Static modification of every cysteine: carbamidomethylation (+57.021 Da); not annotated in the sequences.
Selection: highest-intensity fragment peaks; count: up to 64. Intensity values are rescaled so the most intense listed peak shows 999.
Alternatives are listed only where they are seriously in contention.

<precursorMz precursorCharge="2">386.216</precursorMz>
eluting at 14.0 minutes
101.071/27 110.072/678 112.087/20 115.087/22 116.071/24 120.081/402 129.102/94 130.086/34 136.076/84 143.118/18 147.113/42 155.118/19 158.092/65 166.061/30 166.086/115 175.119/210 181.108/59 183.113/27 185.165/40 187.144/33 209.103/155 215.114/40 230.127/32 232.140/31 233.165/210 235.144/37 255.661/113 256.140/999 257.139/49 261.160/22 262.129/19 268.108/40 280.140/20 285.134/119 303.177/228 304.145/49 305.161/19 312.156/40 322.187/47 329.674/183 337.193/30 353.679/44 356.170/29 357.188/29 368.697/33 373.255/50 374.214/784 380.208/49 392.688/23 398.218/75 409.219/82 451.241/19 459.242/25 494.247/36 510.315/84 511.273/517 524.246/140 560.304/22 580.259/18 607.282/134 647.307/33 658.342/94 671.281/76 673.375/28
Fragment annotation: y1 = 175.119, y2 = 232.140, y3 = 303.177, y4 = 374.214, y5 = 511.273, y5++ = 256.140, y6 = 658.342, y6++ = 329.674, b2 = 261.160, b3 = 398.218, y1-NH3 = 158.092, y2-NH3 = 215.114, y4-NH3 = 357.188, y5-NH3 = 494.247, b3-H2O = 380.208, b4-H2O = 451.241, a2 = 233.165, internal HA-CO = 181.108, internal HA = 209.103, internal FH-CO = 257.139, internal HAA = 280.140, internal FH = 285.134, internal FHA = 356.170, Imm-H = 110.072, Imm-R-NH3 = 112.087, Imm-F = 120.081
Best hit: LFHAAGR
P(correct): 0.99
Alternatives: none in contention
Modifications: none
Molecular formula: C35H54N12O8
Theoretical neutral mass: 770.4188 Da
Bond coverage: 6 of 6
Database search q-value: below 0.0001
Measured neutral mass: 770.417 Da

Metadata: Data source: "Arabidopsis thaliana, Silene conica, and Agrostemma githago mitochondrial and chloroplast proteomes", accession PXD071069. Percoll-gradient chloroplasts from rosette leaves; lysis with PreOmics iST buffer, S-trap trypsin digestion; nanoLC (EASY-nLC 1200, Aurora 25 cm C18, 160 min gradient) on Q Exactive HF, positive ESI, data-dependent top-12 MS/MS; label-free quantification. Recorded for this sample: organism: Arabidopsis thaliana; strain: Col-0; material: purified chloroplasts from rosette leaves; time: about 9 weeks after sowing; medium: potting mix, short day (10 h light); extract: PreOmics iST lysis, S-trap tryptic digest. Protein cleavage by trypsin. The measurements used Q Exactive HF as the mass spectrometer and HCD for fragmentation.